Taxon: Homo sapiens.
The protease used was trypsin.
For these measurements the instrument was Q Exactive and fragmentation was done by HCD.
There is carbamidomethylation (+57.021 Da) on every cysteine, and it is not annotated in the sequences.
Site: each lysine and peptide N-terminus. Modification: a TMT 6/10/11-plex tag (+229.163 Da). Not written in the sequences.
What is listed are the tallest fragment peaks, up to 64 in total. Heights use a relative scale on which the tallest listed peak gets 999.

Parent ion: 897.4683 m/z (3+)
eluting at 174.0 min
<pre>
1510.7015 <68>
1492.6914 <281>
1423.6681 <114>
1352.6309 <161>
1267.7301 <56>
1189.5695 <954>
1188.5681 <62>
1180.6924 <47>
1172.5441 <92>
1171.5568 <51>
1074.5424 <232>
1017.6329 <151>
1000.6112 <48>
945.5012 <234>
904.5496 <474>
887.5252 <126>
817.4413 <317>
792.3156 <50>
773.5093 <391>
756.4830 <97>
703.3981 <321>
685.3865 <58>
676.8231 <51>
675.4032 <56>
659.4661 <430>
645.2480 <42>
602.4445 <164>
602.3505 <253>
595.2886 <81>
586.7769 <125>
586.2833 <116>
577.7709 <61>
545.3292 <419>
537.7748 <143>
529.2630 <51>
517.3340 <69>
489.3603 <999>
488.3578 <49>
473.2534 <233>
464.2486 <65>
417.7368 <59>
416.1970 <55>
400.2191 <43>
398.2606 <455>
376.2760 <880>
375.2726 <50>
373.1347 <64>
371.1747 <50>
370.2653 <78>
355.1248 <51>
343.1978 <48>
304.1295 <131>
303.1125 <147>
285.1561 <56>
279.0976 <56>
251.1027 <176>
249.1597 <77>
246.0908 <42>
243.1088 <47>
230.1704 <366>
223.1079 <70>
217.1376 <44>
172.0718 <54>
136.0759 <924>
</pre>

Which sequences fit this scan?
* PAFGTNQEDYASYIMNGIIK, secure

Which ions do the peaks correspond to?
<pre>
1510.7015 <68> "b12"
1492.6914 <281> "b12-H2O"
1423.6681 <114> "b11"
1352.6309 <161> "b10"
1267.7301 <56> "y9"
1189.5695 <954> "b9"
1188.5681 <62> "none"
1180.6924 <47> "y8"
1172.5441 <92> "b9-NH3"
1171.5568 <51> "b9-H2O"
1074.5424 <232> "b8"
1017.6329 <151> "y7"
1000.6112 <48> "y7-NH3"
945.5012 <234> "b7"
904.5496 <474> "y6"
887.5252 <126> "y6-NH3"
817.4413 <317> "b6"
792.3156 <50> "none"
773.5093 <391> "y5"
756.4830 <97> "y5-NH3"
703.3981 <321> "b5"
685.3865 <58> "b5-H2O"
676.8231 <51> "none"
675.4032 <56> "a5"
659.4661 <430> "y4"
645.2480 <42> "none"
602.4445 <164> "y3"
602.3505 <253> "b4"
595.2886 <81> "none"
586.7769 <125> "none"
586.2833 <116> "none"
577.7709 <61> "none"
545.3292 <419> "b3"
537.7748 <143> "none"
529.2630 <51> "none"
517.3340 <69> "a3"
489.3603 <999> "y2"
488.3578 <49> "none"
473.2534 <233> "none"
464.2486 <65> "none"
417.7368 <59> "none"
416.1970 <55> "int(IMNG)"
400.2191 <43> "none"
398.2606 <455> "b2"
376.2760 <880> "y1"
375.2726 <50> "none"
373.1347 <64> "int(QED)"
371.1747 <50> "none"
370.2653 <78> "a2"
355.1248 <51> "int(QED-H2O)"
343.1978 <48> "none"
304.1295 <131> "none"
303.1125 <147> "int(MNG)"
285.1561 <56> "int(NGI)"
279.0976 <56> "int(DY)"
251.1027 <176> "int(SY)"
249.1597 <77> "none"
246.0908 <42> "int(MN)"
243.1088 <47> "int(NQ)"
230.1704 <366> "tag ion"
223.1079 <70> "int(SY-CO)"
217.1376 <44> "none"
172.0718 <54> "int(NG)"
136.0759 <924> "Y immonium"
</pre>

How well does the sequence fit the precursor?
We calculate m/z 897.4682, so the error is +0.1 ppm.

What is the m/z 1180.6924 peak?
m/z 1180.6924 corresponds to y8, i.e. the last 8 residues (YIMNGIIK), charge 1+.

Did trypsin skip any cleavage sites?
Zero missed sites.